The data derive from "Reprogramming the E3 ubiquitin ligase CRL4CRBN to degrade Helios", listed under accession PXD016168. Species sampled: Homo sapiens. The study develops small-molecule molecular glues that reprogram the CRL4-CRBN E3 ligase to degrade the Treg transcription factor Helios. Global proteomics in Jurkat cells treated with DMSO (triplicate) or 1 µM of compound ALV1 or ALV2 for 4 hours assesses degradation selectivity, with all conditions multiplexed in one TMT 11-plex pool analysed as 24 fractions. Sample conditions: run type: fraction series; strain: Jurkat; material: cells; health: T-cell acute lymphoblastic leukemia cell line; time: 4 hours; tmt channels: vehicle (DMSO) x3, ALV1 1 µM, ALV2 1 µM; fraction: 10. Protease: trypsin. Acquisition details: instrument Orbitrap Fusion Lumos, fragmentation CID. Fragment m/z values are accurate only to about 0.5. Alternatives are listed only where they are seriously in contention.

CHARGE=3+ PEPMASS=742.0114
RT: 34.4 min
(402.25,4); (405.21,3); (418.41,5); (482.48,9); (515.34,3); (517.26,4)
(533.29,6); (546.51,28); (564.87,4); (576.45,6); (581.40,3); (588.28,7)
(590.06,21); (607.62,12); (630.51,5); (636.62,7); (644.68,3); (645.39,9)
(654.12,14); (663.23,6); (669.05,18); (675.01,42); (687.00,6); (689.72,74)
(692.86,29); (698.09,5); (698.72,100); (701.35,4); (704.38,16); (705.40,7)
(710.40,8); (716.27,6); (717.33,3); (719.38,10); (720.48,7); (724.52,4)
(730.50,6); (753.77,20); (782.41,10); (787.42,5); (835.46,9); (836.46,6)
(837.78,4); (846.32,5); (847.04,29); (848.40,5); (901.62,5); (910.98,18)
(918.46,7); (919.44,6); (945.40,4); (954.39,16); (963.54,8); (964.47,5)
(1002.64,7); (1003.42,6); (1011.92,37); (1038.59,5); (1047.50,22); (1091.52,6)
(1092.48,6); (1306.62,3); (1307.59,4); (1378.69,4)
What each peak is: y4 (405.21), b6(2+) (482.48), y5-H2O (515.34), y5 (533.29), b7(2+) (546.51), b3 (576.45), b8(2+) (590.06), b9(2+) (654.12), b10(2+) (689.72), y7-H2O (701.35), b4 (704.38), b4 M+1 (705.40), y7 (719.38), b11(2+) (753.77), b5 (835.46), b5 M+1 (836.46), y9 (918.46), b15(2+) (954.39), b6 (963.54), b6 M+1 (964.47), b16(2+) (1011.92), b7 (1091.52), b9 (1306.62)
Putative peptide: (tmt)-M(ox)QAQMQQSQAQGEQSDAL (90%)
PTMs: a TMT 6/10/11-plex tag on the N-terminus and oxidation on M1
Formula: C85[13C]4H147N26[15N]O35S2
Monoisotopic mass: 2223.0099 Da
Bond coverage: 13 of 17
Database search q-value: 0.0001
Protein's organism: Homo sapiens
Order not fixed by the main ion series: M1-A3, G12-E13, A17-L18